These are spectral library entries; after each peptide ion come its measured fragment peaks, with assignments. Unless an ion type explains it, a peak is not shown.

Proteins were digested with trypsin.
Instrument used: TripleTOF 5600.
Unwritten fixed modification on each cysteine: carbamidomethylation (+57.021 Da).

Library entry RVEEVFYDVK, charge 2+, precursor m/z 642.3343
120.081/0.05 "immonium F"
129.102/0.10 "y1-18"
130.085/0.05 "y1-17"
136.077/0.10 "immonium Y"
147.111/0.11 "y1"
228.178/0.05 "a2"
246.181/0.21 "y2"
497.231/0.08 "b4-17"
514.260/0.13 "b4"
613.337/0.15 "b5"
732.406/0.15 "a6"
743.373/0.07 "b6-17"
760.406/0.23 "b6"
770.404/0.03 "y6"
895.468/0.14 "a7"
923.459/0.10 "b7"
1038.491/1.00 "b8"
Confidence: very strong, 99%

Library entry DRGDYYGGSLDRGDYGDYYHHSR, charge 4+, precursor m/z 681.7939
110.074/0.67 "immonium H"
112.086/0.17 "immonium R-17"
136.076/1.00 "immonium Y"
175.122/0.22 "y1"
262.150/0.33 "y2"
312.135/0.22 "b3-17"
329.162/0.28 "b3"
399.212/0.83 "y3"
427.155/0.28 "b4-17"
444.177/0.45 "b4"
536.262/0.93 "y4"
607.242/0.83 "b5"
653.037/0.22 "y22^4+"
677.545/0.22 "precursor-17^4+"
699.339/0.44 "y5"
764.325/0.39 "b14^2+"
874.365/0.67 "b16^2+"
884.338/0.17 "b8"
1198.513/0.11 "y20^2+"
1199.507/0.33 "b11"
1862.753/0.67 "b17"
2025.861/0.17 "b18"
Confidence: very strong, 99%

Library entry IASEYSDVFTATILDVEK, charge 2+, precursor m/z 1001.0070
383.191/0.13 "b4-18"
401.207/0.16 "b4"
451.184/0.14 "internal-ASEY"
490.248/0.19 "y4"
564.268/0.19 "b5"
585.320/0.17 "y5-18"
603.334/0.29 "y5"
766.332/0.16 "b7"
817.466/0.38 "y7"
865.409/0.15 "b8"
888.494/0.38 "y8"
989.554/0.66 "y9"
1136.625/1.00 "y10"
1350.706/0.27 "y12"
1437.751/0.48 "y13"
1600.811/0.53 "y14"
Confidence: very strong, 99%

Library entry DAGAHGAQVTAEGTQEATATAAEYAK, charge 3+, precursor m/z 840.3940
147.111/0.07 "y1"
218.149/0.07 "y2"
230.114/0.06 "internal-TQ"
258.108/0.09 "internal-QE"
381.210/0.32 "y3"
394.181/0.06 "internal-HGAQ"
424.195/0.07 "a5"
452.194/0.11 "b5"
481.230/0.09 "b11-18^2+"
509.212/0.13 "b6"
510.254/0.25 "y4"
580.250/0.23 "b7"
581.293/0.38 "y5"
624.792/0.09 "b14-18^2+"
652.331/0.36 "y6"
688.817/0.13 "b15-18^2+"
689.306/0.08 "b15-17^2+"
708.303/0.43 "b8"
753.378/0.84 "y7"
779.385/0.07 "a9"
807.376/0.59 "b9"
824.414/0.68 "y8"
848.388/0.15 "b18^2+"
890.412/0.26 "b10-18"
908.425/0.28 "b10"
925.461/1.00 "y9"
978.491/0.08 "y10-18"
979.462/0.37 "b11"
996.490/0.98 "y10"
1005.469/0.08 "b22^2+"
1107.532/0.10 "y11-18"
1108.504/0.58 "b12"
1125.541/0.50 "y11"
1165.520/0.18 "b13"
1235.578/0.14 "y12-18"
1248.553/0.12 "b14-18"
1253.603/0.19 "y12"
1266.571/0.21 "b14"
1354.624/0.06 "y13"
1394.624/0.10 "b15"
1394.643/0.09 "y14-17"
1411.672/0.14 "y14"
1523.675/0.31 "b16"
1576.704/0.08 "b17-18"
1594.713/0.14 "b17"
1677.746/0.08 "b18-18"
1748.779/0.11 "b19-18"
1766.779/0.10 "b19"
1867.869/0.09 "b20"
1920.871/0.10 "b21-18"
2138.969/0.09 "b23"
2519.167/0.67 "precursor"
Confidence: very strong, 99%

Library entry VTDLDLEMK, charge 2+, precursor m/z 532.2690
173.129/0.25 "a2"
201.125/0.40 "b2"
217.083/0.11 "internal-TD"
229.120/0.21 "internal-DL"
278.158/0.23 "y2"
316.153/0.18 "b3"
389.184/0.16 "y3-18"
520.285/0.13 "y4"
635.316/0.25 "y5"
748.386/0.20 "y6"
863.419/1.00 "y7"
964.466/0.76 "y8"
Confidence: very strong, 99%

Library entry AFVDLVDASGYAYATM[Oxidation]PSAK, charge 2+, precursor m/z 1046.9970
229.120/0.07 "internal-DL"
402.236/0.84 "y4"
433.203/0.07 "b4"
546.291/0.41 "b5"
549.261/0.24 "y5"
645.369/0.19 "b6"
650.321/0.24 "y6"
721.356/0.31 "y7"
820.425/0.10 "y8-64"
831.427/0.29 "b8"
884.427/0.46 "y8"
918.459/0.17 "b9"
955.458/0.35 "y9"
1038.000/0.19 "precursor-18^2+"
1100.489/0.07 "y10-18"
1118.507/0.29 "y10"
1138.551/0.27 "b11"
1175.555/0.56 "y11"
1209.570/0.24 "b12"
1262.570/0.67 "y12"
1269.609/0.07 "y13-64"
1372.622/0.19 "b13"
1443.661/0.10 "b14"
1448.628/1.00 "y14"
1544.743/0.17 "b15"
1547.685/0.22 "y15"
1673.726/0.17 "b16-18"
1691.740/0.14 "b16"
1775.825/0.07 "y17"
Confidence: very strong, 99%